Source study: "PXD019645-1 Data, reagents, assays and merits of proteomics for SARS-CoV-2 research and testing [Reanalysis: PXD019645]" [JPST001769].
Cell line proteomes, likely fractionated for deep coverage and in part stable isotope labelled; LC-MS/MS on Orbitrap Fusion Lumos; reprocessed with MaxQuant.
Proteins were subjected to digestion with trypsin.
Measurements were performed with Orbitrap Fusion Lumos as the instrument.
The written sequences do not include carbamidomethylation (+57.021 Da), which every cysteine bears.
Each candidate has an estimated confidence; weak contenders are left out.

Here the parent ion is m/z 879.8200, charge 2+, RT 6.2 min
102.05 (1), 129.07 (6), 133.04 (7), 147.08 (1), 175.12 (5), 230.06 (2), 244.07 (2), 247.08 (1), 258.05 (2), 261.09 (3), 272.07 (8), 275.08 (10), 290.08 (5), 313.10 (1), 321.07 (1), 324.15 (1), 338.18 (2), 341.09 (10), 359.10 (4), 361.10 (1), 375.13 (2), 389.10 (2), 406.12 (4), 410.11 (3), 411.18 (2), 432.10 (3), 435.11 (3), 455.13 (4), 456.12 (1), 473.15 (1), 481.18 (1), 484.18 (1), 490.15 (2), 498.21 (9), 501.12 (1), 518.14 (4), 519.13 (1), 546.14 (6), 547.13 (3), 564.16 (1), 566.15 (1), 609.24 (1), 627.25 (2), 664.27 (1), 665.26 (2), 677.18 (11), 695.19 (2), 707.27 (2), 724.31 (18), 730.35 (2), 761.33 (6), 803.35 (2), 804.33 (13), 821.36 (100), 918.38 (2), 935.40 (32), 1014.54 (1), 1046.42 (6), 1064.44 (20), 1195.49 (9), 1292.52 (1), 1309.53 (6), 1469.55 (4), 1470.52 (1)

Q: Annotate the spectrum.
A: a1 = 102.05, C(cam) immonium = 133.04, y1 = 175.12, int(CN-CO) = 247.08, b2-H2O = 272.07, int(CN) = 275.08, b2 = 290.08, int(CC) = 321.07, int(PPE) = 324.15, y2 = 338.18, int(NME) = 375.13, int(CNM) = 406.12, y6++ = 411.18, b3-H2O = 432.10, int(CCN) = 435.11, y3-NH3 = 481.18, int(PPEC) = 484.18, y3 = 498.21, b4-H2O = 546.14, b4-NH3 = 547.13, b4 = 564.16, int(CCNM) = 566.15, y4-H2O = 609.24, y4 = 627.25, b5-H2O = 677.18, b5 = 695.19, y5-NH3 = 707.27, y5 = 724.31, y6-H2O = 803.35, y6-NH3 = 804.33, y6 = 821.36, y7-NH3 = 918.38, y7 = 935.40, y8-H2O = 1046.42, y8 = 1064.44, y9 = 1195.49, y10 = 1309.53, y11 = 1469.55

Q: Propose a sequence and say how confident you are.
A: ECCNMENPPECYR - high, 99%

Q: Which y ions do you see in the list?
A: y1, y2, y3, y4, y5, y6, y7, y8, y9, y10 and y11.

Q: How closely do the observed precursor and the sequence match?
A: Expected m/z 879.8206; deviation -0.7 ppm.

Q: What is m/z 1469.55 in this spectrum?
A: Ion y11 is the peak at m/z 1469.55: the last 11 residues (CNMENPPECYR), charge 1+.

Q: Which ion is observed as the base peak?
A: m/z 821.36 is y6: the last 6 residues (PPECYR), charge 1+.